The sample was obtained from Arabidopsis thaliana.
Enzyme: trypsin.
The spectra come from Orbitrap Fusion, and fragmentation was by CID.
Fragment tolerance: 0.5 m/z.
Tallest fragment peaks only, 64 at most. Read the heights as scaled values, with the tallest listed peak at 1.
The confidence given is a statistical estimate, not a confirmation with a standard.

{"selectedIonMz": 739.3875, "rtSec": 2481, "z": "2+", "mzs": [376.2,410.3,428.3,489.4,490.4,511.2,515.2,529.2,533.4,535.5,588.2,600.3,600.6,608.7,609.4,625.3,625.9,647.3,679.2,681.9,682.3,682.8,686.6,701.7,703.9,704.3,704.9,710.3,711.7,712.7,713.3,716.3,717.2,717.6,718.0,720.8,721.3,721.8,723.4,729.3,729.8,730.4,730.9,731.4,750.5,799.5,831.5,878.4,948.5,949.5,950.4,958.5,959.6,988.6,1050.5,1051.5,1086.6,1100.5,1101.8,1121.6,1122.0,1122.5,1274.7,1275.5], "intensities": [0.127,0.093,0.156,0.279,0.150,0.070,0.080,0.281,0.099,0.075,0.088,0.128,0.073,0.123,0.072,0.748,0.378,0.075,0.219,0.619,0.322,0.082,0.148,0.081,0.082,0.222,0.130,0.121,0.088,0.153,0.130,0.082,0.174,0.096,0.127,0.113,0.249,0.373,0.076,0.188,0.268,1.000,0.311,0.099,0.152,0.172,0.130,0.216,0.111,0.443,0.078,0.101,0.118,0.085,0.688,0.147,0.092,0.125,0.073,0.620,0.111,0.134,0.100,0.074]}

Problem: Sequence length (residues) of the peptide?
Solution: The peptide has 14 residues.

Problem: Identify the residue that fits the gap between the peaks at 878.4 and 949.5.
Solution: The difference is 71.1, which corresponds to alanine (A), residue mass 71.0.

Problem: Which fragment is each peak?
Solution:
* 679.2 = y6
* 750.5 = y7
* 878.4 = y8
* 949.5 = y9
* 1050.5 = y10
* 1121.6 = y11
* 625.3 = y12++
* 681.9 = y13++
* 428.3 = b4
* 529.2 = b5
* 600.3 = b6
* 799.5 = b8
* 1274.7 = b12
* 515.2 = y5-NH3
* 410.3 = b4-H2O
* 511.2 = b5-H2O
* 710.3 = b7-H2O
* 730.4 = precursor-H2O++
* 950.4 = y9 isotope
* 1051.5 = y10 isotope
* 1275.5 = b12 isotope

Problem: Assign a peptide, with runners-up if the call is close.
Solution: DLKATAQAFQAEGK
P(correct): 99%
Alternative assignments: none close

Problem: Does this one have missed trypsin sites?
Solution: The missed-cleavage count is 1, with no cut after K3.

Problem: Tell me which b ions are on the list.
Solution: b4, b5, b6, b8 and b12.

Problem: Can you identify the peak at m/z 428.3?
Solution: What appears at m/z 428.3 is b4, namely the first 4 residues (DLKA), charge 1+.

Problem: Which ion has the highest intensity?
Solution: m/z 730.4: precursor-H2O++, the whole peptide after loss of water.